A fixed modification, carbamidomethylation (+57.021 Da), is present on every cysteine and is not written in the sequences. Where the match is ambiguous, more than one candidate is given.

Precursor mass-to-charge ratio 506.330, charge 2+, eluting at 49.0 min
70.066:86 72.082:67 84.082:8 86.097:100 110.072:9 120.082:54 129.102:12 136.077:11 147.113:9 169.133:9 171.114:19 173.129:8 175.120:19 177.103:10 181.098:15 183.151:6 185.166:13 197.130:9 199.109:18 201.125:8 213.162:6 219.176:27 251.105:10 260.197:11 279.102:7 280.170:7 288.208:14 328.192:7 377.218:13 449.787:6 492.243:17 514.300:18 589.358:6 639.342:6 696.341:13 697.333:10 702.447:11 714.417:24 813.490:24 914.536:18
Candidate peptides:
* LPVLLTDLK - 75%
Precursor neutral mass: 1010.645 Da
Identified fragments: y(1) = 147.113; y(2) = 260.197; y(5) = 589.358; y(6) = 702.447; y(8) 2+ = 449.787; y(1)-H2O = 129.102; a(2) = 183.151; internal PV-CO = 169.133; internal VL-CO = 185.166; internal PV = 197.130; internal VL = 213.162; imm P = 70.066; imm V = 72.082; imm K-NH3 = 84.082; imm L/I = 86.097

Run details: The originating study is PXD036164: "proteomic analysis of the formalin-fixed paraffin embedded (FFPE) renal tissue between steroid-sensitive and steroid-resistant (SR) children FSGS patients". Origin (species): Homo sapiens. Sample conditions: material: kidney biopsy, formalin-fixed paraffin-embedded; clinical group: focal segmental glomerulosclerosis (children). Digestion of the proteins employed trypsin. Fragmentation: HCD; instrument: Q Exactive HF.